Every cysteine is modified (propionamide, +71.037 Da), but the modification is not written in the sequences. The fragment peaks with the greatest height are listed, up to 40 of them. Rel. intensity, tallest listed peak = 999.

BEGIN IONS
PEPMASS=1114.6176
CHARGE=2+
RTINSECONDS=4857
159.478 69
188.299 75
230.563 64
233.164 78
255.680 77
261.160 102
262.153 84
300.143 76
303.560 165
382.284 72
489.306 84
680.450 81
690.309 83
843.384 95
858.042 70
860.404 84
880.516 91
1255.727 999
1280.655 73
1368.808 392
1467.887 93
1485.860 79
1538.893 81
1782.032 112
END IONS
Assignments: 489.306 [y4] | 1255.727 [y11] | 1368.808 [y12] | 1467.887 [y13] | 1538.893 [y14] | 261.160 [b2] | 690.309 [b6] | 860.404 [b8] | 843.384 [b8-NH3] | 233.164 [a2]
Proposed sequence: IFAENDAVIPLEQVSLLTQK [0.90]
Monoisotopic mass: 2227.2100 Da | Share of listed intensity explained: 64% | Bond coverage: 6 of 19 | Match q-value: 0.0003 | Taxon: Bos taurus | Precursor neutral mass: 2227.221 Da | Specificity: one end was not made by the enzyme | Residues the ladder does not order: I1-F2, A3-D6, P10-L16, L17-K20

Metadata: Species sampled: Bos taurus. Proteins were digested with trypsin. The instrument in this experiment was Q Exactive HF.